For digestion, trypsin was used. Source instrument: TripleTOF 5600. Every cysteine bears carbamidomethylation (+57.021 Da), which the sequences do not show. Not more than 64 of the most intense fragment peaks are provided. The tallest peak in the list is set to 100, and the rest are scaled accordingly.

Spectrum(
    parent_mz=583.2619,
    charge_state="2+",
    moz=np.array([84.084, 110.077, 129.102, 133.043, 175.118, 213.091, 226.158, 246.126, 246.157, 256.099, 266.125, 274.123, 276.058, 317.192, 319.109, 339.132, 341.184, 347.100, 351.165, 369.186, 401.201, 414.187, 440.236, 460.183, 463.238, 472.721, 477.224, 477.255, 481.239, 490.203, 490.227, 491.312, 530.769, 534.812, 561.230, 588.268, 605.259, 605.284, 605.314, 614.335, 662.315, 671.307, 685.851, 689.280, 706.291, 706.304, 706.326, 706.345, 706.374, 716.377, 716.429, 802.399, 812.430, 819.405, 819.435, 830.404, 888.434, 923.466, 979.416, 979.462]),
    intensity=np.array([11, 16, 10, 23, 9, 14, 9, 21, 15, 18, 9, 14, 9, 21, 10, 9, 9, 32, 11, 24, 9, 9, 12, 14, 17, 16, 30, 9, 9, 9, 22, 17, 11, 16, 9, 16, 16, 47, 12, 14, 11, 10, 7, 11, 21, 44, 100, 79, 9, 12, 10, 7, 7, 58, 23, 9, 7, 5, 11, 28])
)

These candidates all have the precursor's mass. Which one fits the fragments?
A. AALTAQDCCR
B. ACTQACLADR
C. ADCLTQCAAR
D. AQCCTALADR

Option C: ADCLTQCAAR. Matches (b and y ions) = 1 for A, 1 for B, 13 for C and 1 for D.

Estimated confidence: strong, 90%
Marked peaks: 175.12 -> y1 +R; 246.16 -> y2 +A; 317.19 -> y3 +A; 477.22 -> y4 +C; 605.28 -> y5 +Q; 706.33 -> y6 +T; 819.41 -> y7 +L; 979.46 -> y8 +C; 490.23 -> y8²⁺; 347.10 -> b3 +ADC; 460.18 -> b4 +L; 561.23 -> b5 +T; 689.28 -> b6 +Q; 802.40 -> y7-NH3; 401.20 -> y7-H2O²⁺; 319.11 -> a3; 133.04 -> imm(C(cam))